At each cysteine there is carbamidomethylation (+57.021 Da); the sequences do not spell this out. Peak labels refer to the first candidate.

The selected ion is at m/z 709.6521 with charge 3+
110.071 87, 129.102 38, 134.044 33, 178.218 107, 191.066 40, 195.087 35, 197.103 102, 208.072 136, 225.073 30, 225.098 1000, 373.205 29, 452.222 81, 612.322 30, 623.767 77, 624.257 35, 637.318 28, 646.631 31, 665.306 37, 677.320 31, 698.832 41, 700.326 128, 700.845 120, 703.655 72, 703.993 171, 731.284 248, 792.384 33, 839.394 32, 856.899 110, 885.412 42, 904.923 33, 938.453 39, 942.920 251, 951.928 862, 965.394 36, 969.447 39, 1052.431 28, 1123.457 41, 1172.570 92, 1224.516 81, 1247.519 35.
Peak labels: {"immonium H": 110.071, "y_1": 134.044, "y_2": 191.066, "a_2": 197.103, "b_2": 225.098, "b_8++": 452.222, "b_13++": 698.832, "precursor-H2O+++": 703.655, "precursor-H2O+++ iso1": 703.993, "y_8": 731.284, "b_8-H2O": 885.412, "y_19-H2O++": 942.920, "y_19++": 951.928, "y_10": 965.394, "y_11": 1052.431, "y_12": 1123.457, "y_13": 1224.516}
Best hit: SHPETLTHTASPHPGGAEEGD
Chance of being right: 0.90
Other contenders: -
Formula: C88H131N27O35
Backbone bonds with an ion: 8 of 20
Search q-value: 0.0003
Measured neutral mass: 2125.934 Da
Order not shown by the fragments: S1-H2, P3-H8, P12-H13, P14-E19

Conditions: Experimental condition: run type: standard; material: synthetic tryptic peptide pool. Instrument and fragmentation method: Orbitrap Fusion ETD, HCD. Origin: chemical peptide synthesis.